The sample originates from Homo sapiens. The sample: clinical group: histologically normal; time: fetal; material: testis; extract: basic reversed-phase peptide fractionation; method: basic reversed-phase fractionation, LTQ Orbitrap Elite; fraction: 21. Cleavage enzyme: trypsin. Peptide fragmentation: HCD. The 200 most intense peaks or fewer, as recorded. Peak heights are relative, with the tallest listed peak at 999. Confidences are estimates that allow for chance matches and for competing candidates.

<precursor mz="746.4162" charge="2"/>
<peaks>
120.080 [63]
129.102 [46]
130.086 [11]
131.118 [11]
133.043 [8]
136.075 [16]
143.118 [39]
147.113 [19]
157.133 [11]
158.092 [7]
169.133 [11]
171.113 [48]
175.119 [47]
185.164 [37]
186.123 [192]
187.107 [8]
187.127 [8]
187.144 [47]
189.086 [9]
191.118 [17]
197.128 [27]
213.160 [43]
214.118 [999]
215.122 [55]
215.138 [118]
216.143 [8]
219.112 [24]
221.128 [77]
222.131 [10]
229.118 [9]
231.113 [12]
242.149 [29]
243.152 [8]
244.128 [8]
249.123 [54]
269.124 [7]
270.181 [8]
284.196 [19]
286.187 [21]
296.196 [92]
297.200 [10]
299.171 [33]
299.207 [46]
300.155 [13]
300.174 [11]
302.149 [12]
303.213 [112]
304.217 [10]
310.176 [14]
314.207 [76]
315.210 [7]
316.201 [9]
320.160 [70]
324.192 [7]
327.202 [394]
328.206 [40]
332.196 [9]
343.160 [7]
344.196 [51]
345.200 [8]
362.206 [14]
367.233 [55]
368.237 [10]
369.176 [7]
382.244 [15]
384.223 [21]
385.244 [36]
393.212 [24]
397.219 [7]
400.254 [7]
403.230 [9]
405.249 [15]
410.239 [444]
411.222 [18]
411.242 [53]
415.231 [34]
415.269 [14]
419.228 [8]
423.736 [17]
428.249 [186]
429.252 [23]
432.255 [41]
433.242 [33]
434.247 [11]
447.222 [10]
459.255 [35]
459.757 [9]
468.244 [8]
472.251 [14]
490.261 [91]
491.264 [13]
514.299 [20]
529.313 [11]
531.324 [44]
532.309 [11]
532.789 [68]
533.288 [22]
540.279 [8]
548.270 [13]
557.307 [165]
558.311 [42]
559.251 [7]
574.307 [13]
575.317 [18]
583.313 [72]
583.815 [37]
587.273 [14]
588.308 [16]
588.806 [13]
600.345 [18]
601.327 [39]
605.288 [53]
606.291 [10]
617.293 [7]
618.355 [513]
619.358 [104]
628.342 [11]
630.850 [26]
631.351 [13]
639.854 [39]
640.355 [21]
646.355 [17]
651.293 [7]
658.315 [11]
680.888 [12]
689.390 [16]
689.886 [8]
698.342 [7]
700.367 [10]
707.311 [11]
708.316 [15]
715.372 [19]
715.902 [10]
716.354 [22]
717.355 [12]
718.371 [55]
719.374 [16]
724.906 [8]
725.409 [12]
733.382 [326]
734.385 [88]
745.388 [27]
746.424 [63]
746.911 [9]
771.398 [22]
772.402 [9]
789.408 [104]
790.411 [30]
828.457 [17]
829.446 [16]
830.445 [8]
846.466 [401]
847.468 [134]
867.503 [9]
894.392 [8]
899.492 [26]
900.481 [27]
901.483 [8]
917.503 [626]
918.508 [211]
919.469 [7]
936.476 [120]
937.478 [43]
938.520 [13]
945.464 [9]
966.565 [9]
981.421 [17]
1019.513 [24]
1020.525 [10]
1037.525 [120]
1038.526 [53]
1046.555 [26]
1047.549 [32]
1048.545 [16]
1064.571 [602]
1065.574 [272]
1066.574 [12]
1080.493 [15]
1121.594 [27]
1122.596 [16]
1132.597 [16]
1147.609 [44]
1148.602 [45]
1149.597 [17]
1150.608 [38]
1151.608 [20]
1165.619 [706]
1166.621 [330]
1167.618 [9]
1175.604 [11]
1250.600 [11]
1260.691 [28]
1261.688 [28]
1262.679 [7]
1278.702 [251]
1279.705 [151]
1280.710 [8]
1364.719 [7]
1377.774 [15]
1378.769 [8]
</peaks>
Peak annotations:
m/z 147.113: y1+
m/z 303.213: y2+
m/z 432.255: y3+
m/z 531.324: y4+
m/z 618.355: y5+
m/z 733.382: y6+
m/z 846.466: y7+
m/z 423.736: y7++
m/z 917.503: y8+
m/z 459.255: y8++
m/z 1064.571: y9+
m/z 532.789: y9++
m/z 1165.619: y10+
m/z 583.313: y10++
m/z 1278.702: y11+
m/z 639.854: y11++
m/z 1377.774: y12+
m/z 689.390: y12++
m/z 214.118: b2+
m/z 327.202: b3+
m/z 428.249: b4+
m/z 575.317: b5+
m/z 646.355: b6+
m/z 129.102: y1-H2O+
m/z 130.086: y1-NH3+
m/z 286.187: y2-NH3+
m/z 415.231: y3-NH3+
m/z 514.299: y4-NH3+
m/z 600.345: y5-H2O+
m/z 601.327: y5-NH3+
m/z 715.372: y6-H2O+
m/z 716.354: y6-NH3+
m/z 828.457: y7-H2O+
m/z 829.446: y7-NH3+
m/z 899.492: y8-H2O+
m/z 900.481: y8-NH3+
m/z 1046.555: y9-H2O+
m/z 1047.549: y9-NH3+
m/z 1147.609: y10-H2O+
m/z 1148.602: y10-NH3+
m/z 574.307: y10-H2O++
m/z 1260.691: y11-H2O+
m/z 630.850: y11-H2O++
m/z 410.239: b4-H2O+
m/z 557.307: b5-H2O+
m/z 628.342: b6-H2O+
m/z 186.123: a2+
m/z 299.207: a3+
m/z 400.254: a4+
m/z 185.164: int. VL-CO
m/z 187.107: int. SV
m/z 187.144: int. LT-CO
m/z 191.118: int. FA-CO
m/z 197.128: int. LT-H2O
m/z 213.160: int. VL
m/z 215.138: int. LT
m/z 219.112: int. FA
m/z 221.128: int. TF-CO
m/z 229.118: int. LD
m/z 231.113: int. TF-H2O
m/z 249.123: int. TF
m/z 296.196: int. VLT-H2O
m/z 300.155: int. ALD
m/z 302.149: int. TFA-H2O
m/z 314.207: int. VLT
m/z 320.160: int. TFA
m/z 332.196: int. FAL
m/z 344.196: int. LTF-H2O
m/z 362.206: int. LTF
m/z 433.242: int. LTFA
m/z 447.222: int. FALD
m/z 472.251: int. SVER
m/z 120.080: imm F
m/z 187.127: a2+ iso1
m/z 215.122: b2+ iso1
m/z 216.143: int. LT iso1
m/z 222.131: int. TF-CO iso1
m/z 297.200: int. VLT-H2O iso1
m/z 304.217: y2+ iso1
m/z 315.210: int. VLT iso1
m/z 328.206: b3+ iso1
m/z 345.200: int. LTF-H2O iso1
m/z 411.242: b4-H2O+ iso1
m/z 429.252: b4+ iso1
m/z 434.247: int. LTFA iso1
m/z 459.757: y8++ iso1
m/z 533.288: y9++ iso1
m/z 558.311: b5-H2O+ iso1
m/z 583.815: y10++ iso1
m/z 619.358: y5+ iso1
m/z 631.351: y11-H2O++ iso1
m/z 640.355: y11++ iso1
m/z 689.886: y12++ iso1
m/z 717.355: y6-NH3+ iso1
m/z 734.385: y6+ iso1
m/z 830.445: y7-NH3+ iso1
m/z 847.468: y7+ iso1
m/z 901.483: y8-NH3+ iso1
m/z 918.508: y8+ iso1
m/z 1048.545: y9-NH3+ iso1
m/z 1065.574: y9+ iso1
m/z 1066.574: y9+ iso2
m/z 1149.597: y10-NH3+ iso1
m/z 1166.621: y10+ iso1
m/z 1167.618: y10+ iso2
m/z 1261.688: y11-H2O+ iso1
m/z 1279.705: y11+ iso1
m/z 1280.710: y11+ iso2
m/z 1378.769: y12+ iso1
Top candidate: [Carbamyl]-AVLTFALDSVERK
Certainty: 0.99
Modifications: carbamylation on the N-terminus
Formula: C66H110N18O21
Precursor error: +5.7 ppm
Cleavages seen: 12 of 12
Protein's organism: Homo sapiens
Residues the ladder does not order: none